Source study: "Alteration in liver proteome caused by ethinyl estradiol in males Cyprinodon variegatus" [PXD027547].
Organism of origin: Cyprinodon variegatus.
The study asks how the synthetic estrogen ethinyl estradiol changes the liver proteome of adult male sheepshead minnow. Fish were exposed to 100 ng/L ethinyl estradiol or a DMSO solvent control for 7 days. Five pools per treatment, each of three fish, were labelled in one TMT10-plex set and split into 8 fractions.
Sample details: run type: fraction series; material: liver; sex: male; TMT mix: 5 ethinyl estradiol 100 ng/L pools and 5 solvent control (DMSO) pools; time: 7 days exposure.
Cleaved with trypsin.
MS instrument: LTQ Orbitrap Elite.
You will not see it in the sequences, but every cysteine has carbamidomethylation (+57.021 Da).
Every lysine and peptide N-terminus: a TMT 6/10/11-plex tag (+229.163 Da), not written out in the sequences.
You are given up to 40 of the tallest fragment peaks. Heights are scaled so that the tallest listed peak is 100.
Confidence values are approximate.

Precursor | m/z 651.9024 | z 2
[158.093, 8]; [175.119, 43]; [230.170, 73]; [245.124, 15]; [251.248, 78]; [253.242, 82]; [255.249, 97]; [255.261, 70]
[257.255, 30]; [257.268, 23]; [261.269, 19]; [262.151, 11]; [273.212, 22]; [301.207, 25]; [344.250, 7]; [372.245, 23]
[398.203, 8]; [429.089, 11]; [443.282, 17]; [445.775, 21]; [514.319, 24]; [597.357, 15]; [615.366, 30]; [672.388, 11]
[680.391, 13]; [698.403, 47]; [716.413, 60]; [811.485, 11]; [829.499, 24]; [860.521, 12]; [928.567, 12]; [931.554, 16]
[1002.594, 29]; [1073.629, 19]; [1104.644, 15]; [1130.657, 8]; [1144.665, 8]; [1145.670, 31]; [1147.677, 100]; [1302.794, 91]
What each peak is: 158.093 (y1-NH3) | 175.119 (y1) | 230.170 (tag ion) | 245.124 (y2-NH3) | 262.151 (y2) | 273.212 (a1) | 301.207 (b1) | 344.250 (a2) | 372.245 (b2) | 443.282 (b3) | 514.319 (b4) | 597.357 (b5-H2O) | 615.366 (b5) | 698.403 (b6-H2O) | 716.413 (b6) | 811.485 (b7-H2O) | 829.499 (b7) | 860.521 (y8) | 928.567 (b8) | 931.554 (y9) | 1002.594 (y10) | 1302.794 (p)
Assignment: AAAATTIVISR (99%)
Mods: only the fixed ones | Molecular formula: C54[13C]4H104N15[15N]O17 | Monoisotopic mass: 1301.7870 Da | Precursor error: +2.5 ppm | Explained intensity: 49% | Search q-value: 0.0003 | Species: Cyprinodon variegatus | Stretches of unproven order: none